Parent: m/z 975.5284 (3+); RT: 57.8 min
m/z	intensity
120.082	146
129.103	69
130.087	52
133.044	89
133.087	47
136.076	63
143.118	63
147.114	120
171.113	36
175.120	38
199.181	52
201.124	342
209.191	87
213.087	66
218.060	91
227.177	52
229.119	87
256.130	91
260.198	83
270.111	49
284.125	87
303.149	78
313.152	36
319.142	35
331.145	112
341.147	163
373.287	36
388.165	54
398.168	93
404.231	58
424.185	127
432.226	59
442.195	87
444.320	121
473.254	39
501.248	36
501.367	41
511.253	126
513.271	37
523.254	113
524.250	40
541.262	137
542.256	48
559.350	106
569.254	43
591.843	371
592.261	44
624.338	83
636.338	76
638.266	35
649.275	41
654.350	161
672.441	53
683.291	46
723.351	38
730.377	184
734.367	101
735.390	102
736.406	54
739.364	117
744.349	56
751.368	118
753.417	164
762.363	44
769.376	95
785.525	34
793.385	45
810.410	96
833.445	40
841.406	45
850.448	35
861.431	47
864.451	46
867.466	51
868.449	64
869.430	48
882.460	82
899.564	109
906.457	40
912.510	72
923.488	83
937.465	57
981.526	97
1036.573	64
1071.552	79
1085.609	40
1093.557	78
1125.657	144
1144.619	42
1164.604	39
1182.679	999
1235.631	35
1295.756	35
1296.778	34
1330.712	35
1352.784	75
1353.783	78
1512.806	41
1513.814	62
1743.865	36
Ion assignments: y1 = 147.114; y2 = 260.198; y3 = 373.287; y4 = 444.320; y5 = 559.350; y6 = 672.441; y7 = 785.525; y8 = 899.564; y9 = 1085.609; y10 = 1182.679; y10^2 = 591.843; y11 = 1295.756; y12 = 1352.784; y13 = 1512.806; b2 = 229.119; b6 = 569.254; b8 = 769.376; b9 = 882.460; b10 = 981.526; y1-H2O = 129.103; y1-NH3 = 130.087; y15-NH3^2 = 833.445; b8-H2O = 751.368; b9-H2O = 864.451; a2 = 201.124; a6 = 541.262; int PDG = 270.111; int GGFG = 319.142; int GLC[Carbamidomethyl] = 331.145; int PDGA = 341.147; int GLC[Carbamidomethyl]G = 388.165; int PE[Carbamidomethyl]N = 398.168; int PDGAT = 442.195; int IPE[Carbamidomethyl]N = 511.253; int PE[Carbamidomethyl]NLI = 624.338; int PE[Carbamidomethyl]NLID = 739.364; imm. F = 120.082; imm. C(cam) = 133.044; y12 isotope = 1353.783; y13 isotope = 1513.814
Likeliest peptide: DIPDGATVLVGGFGLC[Carbamidomethyl]GIPE[Carbamidomethyl]NLIDALLK
ID confidence: 0.90
Mods: carbamidomethylation on C16 and carbamidomethylation on E20
Elemental formula: C131H214N32O41S
Theoretical neutral mass: 2923.5365 Da
Precursor mass error: +9.2 ppm
Matched intensity: 55%
Bond coverage: 18 of 27
Protein match: Succinyl-CoA:3-ketoacid coenzyme A transferase 1, mitochondrial (OXCT1, P55809)
Position in protein: 52-79
Measured neutral mass: 2923.563 Da

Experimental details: The sample derives from Homo sapiens. Conditions of this sample: strain: Huh7; material: cells; extract: Flag immunoprecipitate, in-gel trypsin digest. Digestion enzyme: trypsin. Fragmentation was carried out by HCD, with Q Exactive HF-X as the instrument.